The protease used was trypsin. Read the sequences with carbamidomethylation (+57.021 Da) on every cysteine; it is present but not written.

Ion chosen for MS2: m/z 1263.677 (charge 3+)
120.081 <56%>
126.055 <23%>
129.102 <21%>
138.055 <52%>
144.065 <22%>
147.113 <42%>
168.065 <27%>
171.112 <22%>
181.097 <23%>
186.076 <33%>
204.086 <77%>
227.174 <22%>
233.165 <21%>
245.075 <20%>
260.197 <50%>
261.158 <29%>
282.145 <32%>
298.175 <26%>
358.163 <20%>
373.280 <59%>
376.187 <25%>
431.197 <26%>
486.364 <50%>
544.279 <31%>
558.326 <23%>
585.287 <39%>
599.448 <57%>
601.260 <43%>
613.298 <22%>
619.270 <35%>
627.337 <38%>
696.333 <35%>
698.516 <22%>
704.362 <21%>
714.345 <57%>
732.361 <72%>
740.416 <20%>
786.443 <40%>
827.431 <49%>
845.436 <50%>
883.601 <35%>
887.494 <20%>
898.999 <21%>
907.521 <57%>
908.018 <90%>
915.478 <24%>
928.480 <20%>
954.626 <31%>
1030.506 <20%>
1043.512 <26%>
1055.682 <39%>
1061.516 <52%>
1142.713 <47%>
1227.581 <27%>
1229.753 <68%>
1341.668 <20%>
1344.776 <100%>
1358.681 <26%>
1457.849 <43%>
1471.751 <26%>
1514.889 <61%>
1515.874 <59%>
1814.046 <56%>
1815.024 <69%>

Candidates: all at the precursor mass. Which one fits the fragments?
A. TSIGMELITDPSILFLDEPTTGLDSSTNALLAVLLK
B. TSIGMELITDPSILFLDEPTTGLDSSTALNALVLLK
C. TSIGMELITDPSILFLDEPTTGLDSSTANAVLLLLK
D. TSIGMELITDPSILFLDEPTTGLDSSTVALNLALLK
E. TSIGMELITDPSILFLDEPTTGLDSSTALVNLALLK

TSIGMELITDPSILFLDEPTTGLDSSTANAVLLLLK, candidate C.

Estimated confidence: firm
Ion assignments: 147.113 y1, 260.197 y2, 373.280 y3, 486.364 y4, 599.448 y5, 698.516 y6, 883.601 y8, 954.626 y9, 1055.682 y10, 1142.713 y11, 1229.753 y12, 1344.776 y13, 1457.849 y14, 1514.889 y15, 1814.046 y18, 907.521 y18++, 619.270 b6, 732.361 b7, 845.436 b8, 1061.516 b10, 1358.681 b13, 1471.751 b14, 129.102 y1-H2O, 898.999 y18-NH3++, 601.260 b6-H2O, 714.345 b7-H2O, 827.431 b8-H2O, 928.480 b9-H2O, 1043.512 b10-H2O, 1227.581 b12-H2O, 704.362 a7, 171.112 internal IG, 227.174 internal LI, 233.165 internal LF-CO, 245.075 internal DE, 261.158 internal LF, 298.175 internal PSI, 358.163 internal LDE, 376.187 internal FLD, 431.197 internal IGME, 558.326 internal PSILF, 585.287 internal PTTGLD, 120.081 Imm-F, 908.018 y18++ M+1